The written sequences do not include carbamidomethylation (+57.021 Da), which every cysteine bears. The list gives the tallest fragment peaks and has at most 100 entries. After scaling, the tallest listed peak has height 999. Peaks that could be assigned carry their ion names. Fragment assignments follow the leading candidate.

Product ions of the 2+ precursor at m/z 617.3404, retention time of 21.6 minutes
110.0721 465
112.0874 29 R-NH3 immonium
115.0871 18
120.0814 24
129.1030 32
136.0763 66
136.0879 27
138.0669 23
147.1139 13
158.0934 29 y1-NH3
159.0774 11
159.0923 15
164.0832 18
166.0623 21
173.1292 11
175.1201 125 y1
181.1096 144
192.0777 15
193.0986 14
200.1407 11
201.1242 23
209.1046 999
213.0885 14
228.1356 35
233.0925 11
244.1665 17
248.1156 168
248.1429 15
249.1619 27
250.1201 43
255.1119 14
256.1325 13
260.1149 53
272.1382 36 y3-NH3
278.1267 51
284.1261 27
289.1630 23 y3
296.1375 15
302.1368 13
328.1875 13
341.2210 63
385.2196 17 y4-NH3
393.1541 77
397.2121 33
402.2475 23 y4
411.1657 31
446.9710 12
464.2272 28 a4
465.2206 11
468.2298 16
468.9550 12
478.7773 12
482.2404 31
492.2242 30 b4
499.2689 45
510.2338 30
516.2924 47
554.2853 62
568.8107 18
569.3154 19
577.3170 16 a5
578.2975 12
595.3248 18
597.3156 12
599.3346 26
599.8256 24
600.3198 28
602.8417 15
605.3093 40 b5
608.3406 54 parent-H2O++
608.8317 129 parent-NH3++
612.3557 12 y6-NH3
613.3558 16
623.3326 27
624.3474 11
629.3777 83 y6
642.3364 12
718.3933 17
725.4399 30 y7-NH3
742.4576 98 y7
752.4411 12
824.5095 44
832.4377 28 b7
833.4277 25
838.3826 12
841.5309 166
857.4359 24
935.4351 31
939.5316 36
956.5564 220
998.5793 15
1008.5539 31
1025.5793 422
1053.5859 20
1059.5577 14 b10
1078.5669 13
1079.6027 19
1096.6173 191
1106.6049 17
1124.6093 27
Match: M(+15.99)TSRLRALGGR - 85%
PTMs: oxidation on M1
Elemental formula: C49H92N20O15S
Matched intensity: 16%
Bonds covered: 5 of 10
From protein: Tyrosine-protein phosphatase non-receptor type 3 (PTPN3, P26045)
Residues: 1-11
Taxon: Homo sapiens
Order not shown by the fragments: M1-R4, R6-A7

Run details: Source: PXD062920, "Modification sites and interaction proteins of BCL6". Sample origin: Homo sapiens. Sample conditions: material: BCL6 immunocomplex gel band; extract: BCL6 immunoprecipitation, in-gel trypsin digest; treatment: bait: BCL6. Peptides were generated by digestion with trypsin. Note that the data were acquired on Orbitrap Fusion Lumos with HCD fragmentation.